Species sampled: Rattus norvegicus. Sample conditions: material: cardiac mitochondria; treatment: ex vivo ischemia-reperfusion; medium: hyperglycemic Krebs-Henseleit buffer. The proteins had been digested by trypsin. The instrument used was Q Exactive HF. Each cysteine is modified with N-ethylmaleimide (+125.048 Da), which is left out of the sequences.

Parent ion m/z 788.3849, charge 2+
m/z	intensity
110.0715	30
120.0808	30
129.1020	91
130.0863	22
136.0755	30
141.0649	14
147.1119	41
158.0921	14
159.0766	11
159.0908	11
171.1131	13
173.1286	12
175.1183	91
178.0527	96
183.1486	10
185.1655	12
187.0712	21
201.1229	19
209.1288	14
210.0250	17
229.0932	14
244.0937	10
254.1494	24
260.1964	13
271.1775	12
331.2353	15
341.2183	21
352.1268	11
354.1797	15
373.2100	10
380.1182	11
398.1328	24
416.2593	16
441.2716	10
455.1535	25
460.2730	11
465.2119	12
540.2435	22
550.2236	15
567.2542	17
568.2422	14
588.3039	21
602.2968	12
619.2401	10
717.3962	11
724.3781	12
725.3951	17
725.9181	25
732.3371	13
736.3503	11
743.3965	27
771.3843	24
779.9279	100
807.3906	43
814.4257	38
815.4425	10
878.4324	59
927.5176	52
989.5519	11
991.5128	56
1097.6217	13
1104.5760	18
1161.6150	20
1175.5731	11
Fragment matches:
129.1020 y(1)-18
130.0863 y(1)-17
147.1119 y(1)
159.0766 a(2)
187.0712 b(2)
229.0932 internal-GGN
244.0937 b(3)
260.1964 y(2)
331.2353 y(3)
398.1328 b(5)-17
455.1535 b(6)-17
460.2730 y(4)
567.2542 b(7)-18
568.2422 b(7)-17
736.3503 y(6)
743.3965 y(7)-64
807.3906 y(7)
814.4257 y(8)-64
878.4324 y(8)
927.5176 y(9)-64
991.5128 y(9)
1097.6217 y(11)-64
1104.5760 y(10)
1161.6150 y(11)
Rank 1: GEGGNGLLAAM[Oxidation]EEAIK (99%)
Mods: oxidation on M11 | Elemental formula: C65H110N18O25S | Cleavages seen: 12 of 15 | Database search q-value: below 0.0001 | Source protein: Ryanodine receptor 2 (Ryr2, B0LPN4)